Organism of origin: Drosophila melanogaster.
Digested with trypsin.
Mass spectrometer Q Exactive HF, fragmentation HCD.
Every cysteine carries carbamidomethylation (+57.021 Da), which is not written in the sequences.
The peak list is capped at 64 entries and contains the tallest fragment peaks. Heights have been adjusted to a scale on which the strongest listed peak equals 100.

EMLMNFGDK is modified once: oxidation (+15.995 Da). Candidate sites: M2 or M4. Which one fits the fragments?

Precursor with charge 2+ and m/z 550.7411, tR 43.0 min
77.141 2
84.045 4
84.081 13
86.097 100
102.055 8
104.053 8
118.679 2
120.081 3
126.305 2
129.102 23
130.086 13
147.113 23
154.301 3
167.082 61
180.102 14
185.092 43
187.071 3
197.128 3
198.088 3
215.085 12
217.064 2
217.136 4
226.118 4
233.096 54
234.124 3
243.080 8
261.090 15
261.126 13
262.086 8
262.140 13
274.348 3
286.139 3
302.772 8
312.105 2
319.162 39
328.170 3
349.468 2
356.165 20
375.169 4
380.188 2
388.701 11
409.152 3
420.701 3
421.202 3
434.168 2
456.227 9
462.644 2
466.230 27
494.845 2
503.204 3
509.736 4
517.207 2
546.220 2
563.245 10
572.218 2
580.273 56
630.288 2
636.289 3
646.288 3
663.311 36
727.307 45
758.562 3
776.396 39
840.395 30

The answer is M4, corresponding to EMLM[+15.9949]NFGDK. Agreement with b2 at 261.090, y6 at 727.307 and y7 at 840.395 is found for M4 but not for M2.

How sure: very high, 99%
Assigned peaks: 84.045 = imm E-H2O; 84.081 = imm K-NH3; 86.097 = imm L/I; 102.055 = a1; 104.053 = imm M; 120.081 = imm F; 129.102 = y1-H2O; 130.086 = y1-NH3; 147.113 = y1; 233.096 = a2; 243.080 = b2-H2O; 261.090 = b2; 261.126 = internal LM[+15.9949]; 262.086 = internal M[+15.9949]N; 262.140 = y2; 319.162 = y3; 356.165 = b3-H2O; 375.169 = internal LM[+15.9949]N; 388.701 = y7-CH4SO 2+; 409.152 = internal M[+15.9949]NF; 420.701 = y7 2+; 434.168 = internal NFGD; 466.230 = y4; 503.204 = b4-H2O; 563.245 = y5-NH3; 580.273 = y5; 663.311 = y6-CH4SO; 727.307 = y6; 776.396 = y7-CH4SO; 840.395 = y7